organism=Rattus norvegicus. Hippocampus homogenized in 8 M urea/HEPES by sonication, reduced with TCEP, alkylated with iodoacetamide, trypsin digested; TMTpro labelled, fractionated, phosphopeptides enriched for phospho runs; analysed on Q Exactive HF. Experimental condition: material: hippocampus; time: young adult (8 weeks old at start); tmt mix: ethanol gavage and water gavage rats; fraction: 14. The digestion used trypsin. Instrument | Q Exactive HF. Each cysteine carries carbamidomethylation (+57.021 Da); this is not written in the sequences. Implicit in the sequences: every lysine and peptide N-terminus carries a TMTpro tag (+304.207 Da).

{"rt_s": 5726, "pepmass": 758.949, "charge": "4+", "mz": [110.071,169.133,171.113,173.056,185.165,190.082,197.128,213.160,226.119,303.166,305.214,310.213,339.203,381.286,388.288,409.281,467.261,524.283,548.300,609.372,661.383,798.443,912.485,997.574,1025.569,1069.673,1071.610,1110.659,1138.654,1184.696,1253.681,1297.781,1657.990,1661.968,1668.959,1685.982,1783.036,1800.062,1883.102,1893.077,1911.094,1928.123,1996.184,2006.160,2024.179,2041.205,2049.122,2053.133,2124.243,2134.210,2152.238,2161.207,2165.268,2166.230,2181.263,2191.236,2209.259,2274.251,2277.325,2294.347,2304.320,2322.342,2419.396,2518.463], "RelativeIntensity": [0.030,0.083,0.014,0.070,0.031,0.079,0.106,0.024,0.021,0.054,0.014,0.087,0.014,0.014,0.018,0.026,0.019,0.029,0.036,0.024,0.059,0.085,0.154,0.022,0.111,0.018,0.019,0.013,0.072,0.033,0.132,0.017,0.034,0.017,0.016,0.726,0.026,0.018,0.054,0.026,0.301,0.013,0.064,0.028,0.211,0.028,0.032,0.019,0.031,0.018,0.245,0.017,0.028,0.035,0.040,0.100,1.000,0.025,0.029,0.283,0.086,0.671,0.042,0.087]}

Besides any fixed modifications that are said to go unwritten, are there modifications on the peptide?
Negative.

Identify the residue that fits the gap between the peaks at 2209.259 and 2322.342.
Spacing 113.083 -> leucine or isoleucine (L/I), residue mass 113.084.

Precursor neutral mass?
In daltons, 3031.767, from (m/z − 1.00728) × 4.

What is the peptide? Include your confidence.
NELHNLLDKPQLQGIPVLVLGN - 99%

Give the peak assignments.
b14 2209.259
b9 1685.982
b15 2322.342
b11 1911.094
a15 2294.347
b13 2152.238
b12 2024.179
b5 912.485
b8 1253.681
b6 1025.569
int. PV 197.128
b14-H2O 2191.236
int. IPV 310.213
b17 2518.463
b15-H2O 2304.320
b4 798.443
int. PV-CO 169.133
y2 190.082
b7 1138.654
y2-NH3 173.056
a12 1996.184
b3 661.383
a11 1883.102
y3 303.166
b16 2419.396
a14 2181.263
b2 548.300
a9 1657.990
a13 2124.243
int. VL-CO 185.165
imm(H) 110.071
int. PQLQG 524.283
b12-H2O 2006.160
b10 1783.036
b11-H2O 1893.077
int. PVLV 409.281
int. VL 213.160
a6 997.574
int. PQ 226.119
int. PQLQ 467.261
b13-H2O 2134.210
b9-NH3 1668.959
int. PQL 339.203
cleaved tag 305.214
int. GI 171.113
a7 1110.659

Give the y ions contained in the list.
y2 and y3.

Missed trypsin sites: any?
No, none.

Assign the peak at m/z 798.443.
m/z 798.443, ion b4, the first 4 residues (NELH), charge 1+.

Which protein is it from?
ADP-ribosylation factor-like protein 8B (Arl8b, Q66HA6), residues 109 to 130; it is shared, with other genes numbering 1.